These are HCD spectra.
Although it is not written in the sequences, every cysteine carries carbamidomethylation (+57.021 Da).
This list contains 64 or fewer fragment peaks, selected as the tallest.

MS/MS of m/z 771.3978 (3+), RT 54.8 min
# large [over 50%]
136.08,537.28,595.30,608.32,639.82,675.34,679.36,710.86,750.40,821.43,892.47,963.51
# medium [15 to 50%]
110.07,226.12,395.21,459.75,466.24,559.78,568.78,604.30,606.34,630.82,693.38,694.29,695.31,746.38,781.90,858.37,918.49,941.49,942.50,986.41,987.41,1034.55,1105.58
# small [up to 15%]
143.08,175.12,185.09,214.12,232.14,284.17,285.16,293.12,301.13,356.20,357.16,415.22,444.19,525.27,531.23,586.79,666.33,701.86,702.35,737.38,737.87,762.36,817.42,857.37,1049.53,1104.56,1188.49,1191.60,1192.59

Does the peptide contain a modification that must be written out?
No modifications to list.

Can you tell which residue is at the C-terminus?
R, that is, arginine.

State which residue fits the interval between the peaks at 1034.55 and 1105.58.
It works out to 71.03, which fits alanine (A) (residue mass 71.04).

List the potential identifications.
AGLHNISPQMSAAAAAAAAAAAYGR
Reliability: near certain

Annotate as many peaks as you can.
Imm-H 110.07, Imm-Y 136.08, int. AA 143.08, y1 175.12, int. SP 185.09, int. AAA 214.12, int. PQ 226.12, y2 232.14, int. PQM 357.16, y3 395.21, int. SPQM 444.19, b9^2 459.75, y4 466.24, b10^2 525.27, y5 537.28, b11-H2O^2 559.78, b11^2 568.78, b12-H2O^2 595.30, b12^2 604.30, b6 606.34, y6 608.32, b13-H2O^2 630.82, b13^2 639.82, b14-H2O^2 666.33, b14^2 675.34, y7 679.36, b7 693.38, b15-H2O^2 701.86, b15-NH3^2 702.35, b15^2 710.86, b16-H2O^2 737.38, b16-H2O^2 iso1 737.87, b16^2 746.38, y8 750.40, b17^2 781.90, b18^2 817.42, y9 821.43, y10 892.47, b9 918.49, y11 963.51, y12 1034.55, b10 1049.53, y13 1105.58
Probable co-eluting peptide: HYVMYYEMSYGLNIEMHK [z=3] - y2 284.17, b2 301.13, y3 415.22, b6 857.37, y8 941.49, b7 986.41, y9 1104.56, y10 1191.60